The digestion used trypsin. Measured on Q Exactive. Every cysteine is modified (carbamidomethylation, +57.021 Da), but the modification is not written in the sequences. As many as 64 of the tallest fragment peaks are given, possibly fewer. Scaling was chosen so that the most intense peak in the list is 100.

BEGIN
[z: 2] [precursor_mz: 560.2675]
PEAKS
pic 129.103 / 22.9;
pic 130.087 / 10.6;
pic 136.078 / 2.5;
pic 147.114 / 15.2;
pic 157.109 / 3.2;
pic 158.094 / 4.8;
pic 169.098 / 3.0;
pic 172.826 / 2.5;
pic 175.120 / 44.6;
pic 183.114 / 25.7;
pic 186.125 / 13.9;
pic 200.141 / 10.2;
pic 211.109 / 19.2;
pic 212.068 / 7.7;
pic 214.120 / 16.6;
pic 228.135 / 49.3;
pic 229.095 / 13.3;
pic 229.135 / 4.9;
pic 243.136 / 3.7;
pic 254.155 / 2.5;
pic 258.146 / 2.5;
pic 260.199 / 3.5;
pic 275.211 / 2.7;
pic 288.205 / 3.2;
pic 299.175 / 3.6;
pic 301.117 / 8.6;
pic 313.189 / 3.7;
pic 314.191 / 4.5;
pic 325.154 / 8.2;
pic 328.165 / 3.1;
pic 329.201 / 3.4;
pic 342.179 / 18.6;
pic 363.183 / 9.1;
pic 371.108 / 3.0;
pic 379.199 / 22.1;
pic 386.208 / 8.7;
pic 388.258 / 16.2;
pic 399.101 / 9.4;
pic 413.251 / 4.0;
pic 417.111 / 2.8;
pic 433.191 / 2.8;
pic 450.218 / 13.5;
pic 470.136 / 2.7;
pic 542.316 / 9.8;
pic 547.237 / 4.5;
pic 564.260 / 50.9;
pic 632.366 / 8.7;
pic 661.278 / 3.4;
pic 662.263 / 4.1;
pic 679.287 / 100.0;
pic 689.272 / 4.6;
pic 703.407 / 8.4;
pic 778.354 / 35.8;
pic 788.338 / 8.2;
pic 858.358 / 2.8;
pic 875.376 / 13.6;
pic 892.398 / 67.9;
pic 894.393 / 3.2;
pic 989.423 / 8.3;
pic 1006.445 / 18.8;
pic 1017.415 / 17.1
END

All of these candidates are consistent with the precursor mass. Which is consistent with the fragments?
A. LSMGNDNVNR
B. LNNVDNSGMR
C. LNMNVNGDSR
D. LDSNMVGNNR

LNNVDNSGMR, labeled B. The matched b and y ions number 2 for A, 10 for B, 4 for C and 2 for D.

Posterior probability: 0.99
Annotated peaks:
679.287 → y6+
892.398 → y8+
564.260 → y5+
228.135 → b2+
175.120 → y1+
778.354 → y7+
211.109 → b2-NH3+
1006.445 → y9+
342.179 → b3+
214.120 → int NV
186.125 → int NV-CO
875.376 → y8-NH3+
450.218 → y4+
229.095 → int NN
200.141 → a2+
363.183 → y3+
989.423 → y9-NH3+
325.154 → b3-NH3+
158.094 → y1-NH3+
547.237 → y5-NH3+
662.263 → y6-NH3+
661.278 → y6-H2O+
157.109 → y1-H2O+
328.165 → int NNV
433.191 → y4-NH3+